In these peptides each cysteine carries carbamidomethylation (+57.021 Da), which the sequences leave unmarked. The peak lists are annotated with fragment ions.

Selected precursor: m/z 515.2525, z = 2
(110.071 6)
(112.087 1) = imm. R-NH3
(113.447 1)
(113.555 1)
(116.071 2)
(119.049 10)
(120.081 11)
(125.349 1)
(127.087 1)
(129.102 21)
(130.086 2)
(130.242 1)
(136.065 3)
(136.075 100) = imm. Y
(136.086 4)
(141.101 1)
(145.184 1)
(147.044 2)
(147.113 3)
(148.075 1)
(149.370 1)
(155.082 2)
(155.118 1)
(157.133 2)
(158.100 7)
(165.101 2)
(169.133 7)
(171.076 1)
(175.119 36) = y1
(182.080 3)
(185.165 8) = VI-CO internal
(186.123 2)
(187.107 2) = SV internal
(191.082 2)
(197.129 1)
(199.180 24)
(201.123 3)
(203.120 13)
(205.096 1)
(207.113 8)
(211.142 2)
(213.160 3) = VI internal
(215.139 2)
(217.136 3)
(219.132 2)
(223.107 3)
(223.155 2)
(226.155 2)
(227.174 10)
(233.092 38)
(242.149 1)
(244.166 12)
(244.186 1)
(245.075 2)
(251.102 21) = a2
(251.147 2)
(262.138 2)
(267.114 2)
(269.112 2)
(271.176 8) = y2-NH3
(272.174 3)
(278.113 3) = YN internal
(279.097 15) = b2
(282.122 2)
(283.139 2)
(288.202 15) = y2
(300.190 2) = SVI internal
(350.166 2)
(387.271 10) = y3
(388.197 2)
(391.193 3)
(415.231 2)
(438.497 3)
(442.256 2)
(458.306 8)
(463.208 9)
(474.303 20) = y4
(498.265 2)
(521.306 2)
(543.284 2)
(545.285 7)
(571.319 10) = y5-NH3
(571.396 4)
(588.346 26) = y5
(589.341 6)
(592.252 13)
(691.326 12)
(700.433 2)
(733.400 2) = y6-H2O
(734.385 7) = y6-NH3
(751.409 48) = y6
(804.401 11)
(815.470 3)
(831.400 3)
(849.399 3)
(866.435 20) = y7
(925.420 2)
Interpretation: YDYNSVIR
ID confidence: 99%
Modified residues: none; Theoretical neutral mass: 1028.4927 Da; Precursor mass error: -2.2 ppm; Cleavages seen: 7 of 7; Source protein: Sorting nexin-9 (SNX9, Q9Y5X1); Protein positions: 561-568; Taxon: Homo sapiens; Precursor neutral mass: 1028.490 Da; Order taken from the database: none

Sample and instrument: Biological source: Homo sapiens. Acquired with HCD fragmentation.